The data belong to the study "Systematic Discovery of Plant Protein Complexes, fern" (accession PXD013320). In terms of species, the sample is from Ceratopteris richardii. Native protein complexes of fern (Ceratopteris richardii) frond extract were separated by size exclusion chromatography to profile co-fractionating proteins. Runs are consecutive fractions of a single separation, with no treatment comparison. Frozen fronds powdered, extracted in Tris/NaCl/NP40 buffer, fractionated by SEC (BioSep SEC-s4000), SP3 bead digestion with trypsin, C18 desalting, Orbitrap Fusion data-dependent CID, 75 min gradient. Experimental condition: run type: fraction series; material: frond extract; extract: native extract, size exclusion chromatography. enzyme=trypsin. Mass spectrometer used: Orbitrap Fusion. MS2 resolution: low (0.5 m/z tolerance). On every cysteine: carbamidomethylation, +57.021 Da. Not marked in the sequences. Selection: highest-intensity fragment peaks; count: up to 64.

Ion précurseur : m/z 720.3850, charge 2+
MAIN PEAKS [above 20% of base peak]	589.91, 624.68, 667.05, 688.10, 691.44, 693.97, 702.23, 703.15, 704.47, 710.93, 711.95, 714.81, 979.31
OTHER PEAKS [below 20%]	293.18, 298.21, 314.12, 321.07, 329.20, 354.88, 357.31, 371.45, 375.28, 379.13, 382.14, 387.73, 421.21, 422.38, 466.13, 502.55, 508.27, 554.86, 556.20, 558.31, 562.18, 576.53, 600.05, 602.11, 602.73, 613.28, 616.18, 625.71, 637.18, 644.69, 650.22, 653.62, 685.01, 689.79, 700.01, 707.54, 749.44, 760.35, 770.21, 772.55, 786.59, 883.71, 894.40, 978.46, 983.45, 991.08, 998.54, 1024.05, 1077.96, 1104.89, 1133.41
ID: TILEAYISSVSEK, probability 0.90
Formula: C64H106N14O23
Theoretical neutral mass: 1438.7555 Da
Precursor mass error: -0.1 ppm
Taxon: Ceratopteris richardii
Residues the ladder does not order: T1-I2, L3-E4, A5-Y6, I7-S9, V10-K13
Peak assignments:
ion	m/z
y7++	375.28
y11++	613.28
b6	691.44
y7	749.44
b9	978.46
y9	983.45